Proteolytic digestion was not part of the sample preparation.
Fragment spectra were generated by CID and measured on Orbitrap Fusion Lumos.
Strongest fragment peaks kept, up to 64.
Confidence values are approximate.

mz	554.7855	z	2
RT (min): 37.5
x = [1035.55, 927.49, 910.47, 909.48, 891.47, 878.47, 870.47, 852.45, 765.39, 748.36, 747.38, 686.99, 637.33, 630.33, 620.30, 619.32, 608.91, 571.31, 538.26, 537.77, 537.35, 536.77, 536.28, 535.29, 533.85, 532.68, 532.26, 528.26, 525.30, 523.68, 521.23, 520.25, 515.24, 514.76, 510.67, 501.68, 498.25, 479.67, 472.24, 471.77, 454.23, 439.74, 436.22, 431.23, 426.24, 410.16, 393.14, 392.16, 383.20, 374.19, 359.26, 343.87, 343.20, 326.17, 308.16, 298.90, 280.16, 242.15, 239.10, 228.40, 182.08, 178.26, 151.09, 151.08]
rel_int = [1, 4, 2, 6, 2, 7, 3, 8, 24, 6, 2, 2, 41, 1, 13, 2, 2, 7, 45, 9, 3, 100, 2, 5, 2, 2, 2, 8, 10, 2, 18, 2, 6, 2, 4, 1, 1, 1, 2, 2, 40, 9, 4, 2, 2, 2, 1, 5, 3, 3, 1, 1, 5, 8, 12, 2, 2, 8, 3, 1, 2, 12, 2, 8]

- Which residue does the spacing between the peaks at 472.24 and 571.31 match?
  Here the gap is 99.07, a match for valine (V) with its residue mass of 99.07.

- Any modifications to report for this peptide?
  The answer is no.

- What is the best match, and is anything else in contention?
  1. ETIQVKGNGY	near certain

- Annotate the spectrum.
  182.08 is y1, 239.10 is y2, 242.15 is internal IQ, 326.17 is b3-H2O, 343.20 is internal TIQ, 383.20 is y7^2+, 392.16 is y4-H2O, 393.14 is y4-NH3, 410.16 is y4, 431.23 is y8-NH3^2+, 439.74 is y8^2+, 454.23 is b4-H2O, 472.24 is b4, 521.23 is y5-NH3, 538.26 is y5, 571.31 is b5, 620.30 is y6-NH3, 637.33 is y6, 748.36 is y7-NH3, 765.39 is y7, 852.45 is b8-H2O, 870.47 is b8, 878.47 is y8, 909.48 is b9-H2O, 910.47 is b9-NH3, 927.49 is b9

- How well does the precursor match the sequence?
  Calculated m/z 554.7853 implies an error of +0.4 ppm.

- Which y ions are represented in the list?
  y1, y2, y4, y5, y6, y7 and y8.